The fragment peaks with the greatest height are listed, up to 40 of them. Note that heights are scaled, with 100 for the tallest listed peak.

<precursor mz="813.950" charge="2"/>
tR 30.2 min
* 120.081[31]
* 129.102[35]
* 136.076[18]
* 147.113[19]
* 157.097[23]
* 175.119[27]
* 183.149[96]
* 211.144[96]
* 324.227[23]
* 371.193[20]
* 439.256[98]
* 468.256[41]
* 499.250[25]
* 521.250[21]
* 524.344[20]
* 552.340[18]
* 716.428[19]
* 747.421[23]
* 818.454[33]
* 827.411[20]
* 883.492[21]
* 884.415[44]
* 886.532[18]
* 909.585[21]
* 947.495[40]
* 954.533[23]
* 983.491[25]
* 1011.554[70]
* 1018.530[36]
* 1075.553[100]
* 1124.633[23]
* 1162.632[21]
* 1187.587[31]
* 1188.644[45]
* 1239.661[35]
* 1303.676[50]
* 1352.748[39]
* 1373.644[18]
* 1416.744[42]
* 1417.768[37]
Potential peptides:
1. PILDLGAEALIM[Oxidation]QAR - 99%
Theoretical neutral mass: 1625.8811 Da
Matched intensity: 66%
Cleavages seen: 10 of 14
Protein's organism: Homo sapiens
Order taken from the database: P1-I2, M12-A14
Identified fragments:
ion	m/z
y1	175.119
y4	521.250
y6	747.421
y7	818.454
y8	947.495
y9	1018.530
y10	1075.553
y11	1188.644
y12	1303.676
y13	1416.744
b2	211.144
b3	324.227
b4	439.256
b5	552.340
y9-CH4SO	954.533
y10-CH4SO	1011.554
y12-CH4SO	1239.661
y13-CH4SO	1352.748
a2	183.149
a5	524.344
internal LGAE	371.193

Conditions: Species of origin: Homo sapiens. The sample: run type: fraction series; strain: HEK293; material: cells; fraction: 07. Peptides were generated by digestion with trypsin. How were the ions fragmented? By HCD.